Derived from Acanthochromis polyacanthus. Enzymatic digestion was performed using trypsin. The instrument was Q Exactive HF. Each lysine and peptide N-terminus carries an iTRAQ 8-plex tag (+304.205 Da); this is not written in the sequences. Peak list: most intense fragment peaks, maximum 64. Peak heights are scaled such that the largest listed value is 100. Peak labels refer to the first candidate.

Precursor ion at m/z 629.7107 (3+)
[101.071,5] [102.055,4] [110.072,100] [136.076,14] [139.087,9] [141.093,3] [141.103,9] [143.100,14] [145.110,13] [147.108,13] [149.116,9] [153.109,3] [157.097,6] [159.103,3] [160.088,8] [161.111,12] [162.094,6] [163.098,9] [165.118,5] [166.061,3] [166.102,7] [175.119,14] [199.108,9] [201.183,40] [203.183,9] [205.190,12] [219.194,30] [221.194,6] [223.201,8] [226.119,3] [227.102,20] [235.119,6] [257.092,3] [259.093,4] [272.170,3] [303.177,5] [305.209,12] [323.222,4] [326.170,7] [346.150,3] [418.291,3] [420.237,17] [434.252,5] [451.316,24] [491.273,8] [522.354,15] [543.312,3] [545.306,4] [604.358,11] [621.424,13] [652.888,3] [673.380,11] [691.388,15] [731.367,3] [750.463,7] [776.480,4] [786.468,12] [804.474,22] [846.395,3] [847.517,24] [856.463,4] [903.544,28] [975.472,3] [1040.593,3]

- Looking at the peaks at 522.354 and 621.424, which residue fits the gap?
  Observed difference: 99.070. Matching residue: valine (V). Residue mass: 99.068.

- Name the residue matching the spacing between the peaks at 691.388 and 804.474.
  gap=113.086; residue=leucine or isoleucine (L/I); residue mass=113.084

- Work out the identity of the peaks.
  m/z 451.316: y1
m/z 522.354: y2
m/z 621.424: y3
m/z 750.463: y4
m/z 847.517: y5
m/z 420.237: b1
m/z 491.273: b2
m/z 604.358: b3
m/z 691.388: b4
m/z 804.474: b5
m/z 903.544: b6
m/z 1040.593: b7
m/z 673.380: b4-H2O
m/z 786.468: b5-H2O
m/z 776.480: a5
m/z 199.108: internal-PE-CO
m/z 227.102: internal-PE
m/z 235.119: internal-HP
m/z 326.170: internal-PEV
m/z 102.055: imm E
m/z 110.072: imm H
m/z 305.209: tag ion

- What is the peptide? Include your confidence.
  DALSLVHPEVAK
Conf.: firm
Other candidates: nothing close